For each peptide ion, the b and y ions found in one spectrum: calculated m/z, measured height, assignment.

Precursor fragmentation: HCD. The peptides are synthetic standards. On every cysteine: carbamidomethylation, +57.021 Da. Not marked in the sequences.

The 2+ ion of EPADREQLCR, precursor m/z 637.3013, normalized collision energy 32
BEGIN PEAKS
572.780 1000 (y9^2+)
431.222 250 (y6^2+)
175.119 94 (y1)
576.292 62 (y4)
705.335 62 (y5)
335.150 31 (y2)
END PEAKS

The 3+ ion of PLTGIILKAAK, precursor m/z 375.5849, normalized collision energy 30
BEGIN PEAKS
530.366 1000 (y5)
643.450 820 (y6)
289.187 730 (y3)
369.213 720 (b4)
417.282 650 (y4)
482.297 630 (b5)
454.302 520 (b9^2+)
813.556 410 (y8)
457.805 360 (y9^2+)
211.144 350 (b2)
147.113 300 (y1)
218.150 260 (y2)
407.281 190 (y8^2+)
312.192 170 (b3)
595.381 150 (b6)
322.229 140 (y6^2+)
914.603 140 (y9)
514.347 120 (y10^2+)
378.771 110 (y7^2+)
265.687 100 (y5^2+)
756.534 80 (y7)
209.145 50 (y4^2+)
END PEAKS

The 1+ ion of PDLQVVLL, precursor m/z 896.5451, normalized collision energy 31
BEGIN PEAKS
454.230 1000 (b4)
553.298 900 (b5)
326.171 380 (b3)
652.366 380 (b6)
213.087 280 (b2)
765.451 80 (b7)
END PEAKS

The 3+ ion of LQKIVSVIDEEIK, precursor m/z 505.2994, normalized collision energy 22
BEGIN PEAKS
633.309 1000 (y5)
746.393 880 (y6)
373.700 470 (y6^2+)
768.498 420 (b7)
636.874 310 (y11^2+)
384.753 270 (b7^2+)
669.429 230 (b6)
700.903 190 (y12^2+)
518.282 140 (y4)
582.397 140 (b5)
242.150 110 (b2)
441.295 110 (b8^2+)
932.494 110 (y8)
260.197 100 (y2)
845.461 100 (y7)
423.234 80 (y7^2+)
498.808 80 (b9^2+)
291.702 70 (b5^2+)
335.218 60 (b6^2+)
147.113 50 (y1)
466.750 50 (y8^2+)
483.329 50 (b4)
627.851 50 (b11^2+)
317.158 30 (y5^2+)
370.245 30 (b3)
389.239 30 (y3)
563.329 20 (b10^2+)
684.393 10 (b12^2+)
END PEAKS

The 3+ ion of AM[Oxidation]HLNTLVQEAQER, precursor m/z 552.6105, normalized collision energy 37
BEGIN PEAKS
760.358 1000 (y6)
503.257 680 (y4)
632.300 670 (y5)
859.427 420 (y7)
684.313 400 (b6)
175.119 280 (y1)
797.397 220 (b7)
469.223 200 (b4)
583.266 180 (b5)
356.139 160 (b3)
432.220 150 (y3)
292.136 120 (b5^2+)
304.162 110 (y2)
342.660 80 (b6^2+)
896.466 40 (b8)
537.283 30 (y9^2+)
252.132 20 (y4^2+)
972.511 20 (y8)
END PEAKS

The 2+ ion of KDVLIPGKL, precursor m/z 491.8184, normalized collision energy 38
BEGIN PEAKS
414.271 1000 (y4)
244.129 256 (b2)
260.197 256 (y2)
456.282 256 (b4)
317.218 167 (y3)
569.366 167 (b5)
343.198 154 (b3)
527.355 90 (y5)
132.102 38 (y1)
723.440 26 (b7)
END PEAKS

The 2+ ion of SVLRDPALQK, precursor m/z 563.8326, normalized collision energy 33
BEGIN PEAKS
852.494 1000 (b8)
571.320 970 (b5)
739.410 900 (b7)
556.345 440 (y5)
980.552 360 (b9)
147.113 330 (y1)
275.171 190 (y2)
388.255 100 (y3)
456.293 100 (b4)
940.557 90 (y8)
187.108 80 (b2)
370.208 50 (b7^2+)
668.373 40 (b6)
334.690 30 (b6^2+)
426.751 30 (b8^2+)
470.782 30 (y8^2+)
827.473 30 (y7)
459.293 20 (y4)
490.780 20 (b9^2+)
520.317 20 (y9^2+)
671.372 20 (y6)
286.164 10 (b5^2+)
300.192 10 (b3)
END PEAKS

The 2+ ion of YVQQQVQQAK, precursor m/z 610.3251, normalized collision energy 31
BEGIN PEAKS
957.511 1000 (y8)
829.453 868 (y7)
474.267 679 (y4)
701.394 566 (y6)
573.336 547 (y5)
263.139 490 (b2)
147.113 415 (y1)
218.150 340 (y2)
391.198 340 (b3)
346.208 264 (y3)
479.259 245 (y8^2+)
1056.580 132 (y9)
1002.500 113 (b8)
519.256 94 (b4)
351.201 57 (y6^2+)
END PEAKS

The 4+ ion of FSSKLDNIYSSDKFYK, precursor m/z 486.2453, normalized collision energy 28
BEGIN PEAKS
598.968 1000 (y15^3+)
519.251 474 (y8^2+)
569.958 400 (y14^3+)
874.430 263 (y7)
437.719 179 (y7^2+)
746.870 158 (y12^2+)
1037.494 147 (y8)
235.108 116 (b2)
147.113 105 (y1)
787.398 105 (y6)
792.389 105 (b7)
540.947 84 (y13^3+)
394.203 63 (y6^2+)
457.245 63 (y3)
575.793 63 (y9^2+)
585.340 63 (y4)
690.328 63 (y11^2+)
632.814 53 (y10^2+)
293.173 42 (y4^2+)
310.176 42 (y2)
700.366 42 (y5)
810.917 42 (y13^2+)
339.676 32 (b6^2+)
396.698 32 (b7^2+)
563.319 32 (b5)
678.346 32 (b6)
905.473 32 (b8)
346.503 11 (y8^3+)
350.687 11 (y5^2+)
453.240 11 (b8^2+)
743.365 11 (b13^2+)
END PEAKS

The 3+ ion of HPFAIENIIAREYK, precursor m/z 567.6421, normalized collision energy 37
BEGIN PEAKS
779.441 1000 (y6)
666.357 790 (y5)
235.119 710 (b2)
809.394 270 (b7)
310.176 240 (y2)
566.309 240 (b5)
1006.568 240 (y8)
453.224 230 (b4)
1135.611 210 (y9)
695.351 200 (b6)
147.113 190 (y1)
892.525 170 (y7)
595.320 100 (y4)
1319.732 100 (y11)
390.224 80 (y6^2+)
660.370 80 (y11^2+)
1248.695 80 (y10)
733.904 70 (y12^2+)
568.309 60 (y9^2+)
782.430 60 (y13^2+)
382.187 50 (b3)
446.766 50 (y7^2+)
624.851 50 (y10^2+)
922.478 50 (b8)
439.219 30 (y3)
503.788 30 (y8^2+)
777.907 30 (b13^2+)
1466.800 30 (y12)
333.682 20 (y5^2+)
220.113 10 (y3^2+)
348.179 10 (b6^2+)
END PEAKS

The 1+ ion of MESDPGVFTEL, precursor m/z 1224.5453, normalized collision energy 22
BEGIN PEAKS
762.403 1000 (y7)
716.292 880 (b7)
863.360 610 (b8)
1093.451 480 (b10)
964.408 360 (b9)
877.430 90 (y8)
END PEAKS

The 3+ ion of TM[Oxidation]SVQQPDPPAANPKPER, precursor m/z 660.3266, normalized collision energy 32
BEGIN PEAKS
538.796 1000 (y10^2+)
1076.585 210 (y10)
644.836 140 (y12^2+)
249.090 130 (b2)
979.532 80 (y9)
336.122 70 (b3)
490.270 70 (y9^2+)
626.362 70 (y5)
1288.664 60 (y12)
401.214 50 (y3)
435.191 40 (b4)
740.405 40 (y6)
175.119 30 (y1)
563.249 30 (b5)
691.308 30 (b6)
811.442 30 (y7)
596.309 20 (y11^2+)
865.945 20 (y16^2+)
882.479 20 (y8)
903.388 20 (b8)
772.894 10 (y14^2+)
1191.612 10 (y11)
END PEAKS

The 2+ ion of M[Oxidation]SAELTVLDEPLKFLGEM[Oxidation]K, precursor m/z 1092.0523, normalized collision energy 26
BEGIN PEAKS
1435.750 1000 (y12)
1078.597 660 (y9)
1322.666 650 (y11)
1207.639 600 (y10)
1635.866 490 (y14)
1534.819 390 (y13)
480.212 360 (y4)
435.154 340 (b4)
874.979 290 (y15^2+)
976.466 270 (b9)
548.238 260 (b5)
740.365 250 (y6)
748.355 240 (b7)
294.148 220 (y2)
1703.892 210 (b15)
649.286 200 (b6)
1105.508 190 (b10)
939.500 180 (y16^2+)
593.296 170 (y5)
975.019 170 (y17^2+)
306.112 160 (b3)
1748.950 160 (y15)
1889.957 160 (b17)
235.075 150 (b2)
861.439 150 (b8)
1590.808 130 (b14)
818.437 120 (y14^2+)
868.460 120 (y7)
1019.000 80 (b18^2+)
945.482 70 (b17^2+)
1018.535 70 (y18^2+)
1443.740 70 (b13)
1877.993 60 (y16)
1315.645 50 (b12)
1760.914 50 (b16)
1949.030 40 (y17)
767.913 30 (y13^2+)
981.544 30 (y8)
END PEAKS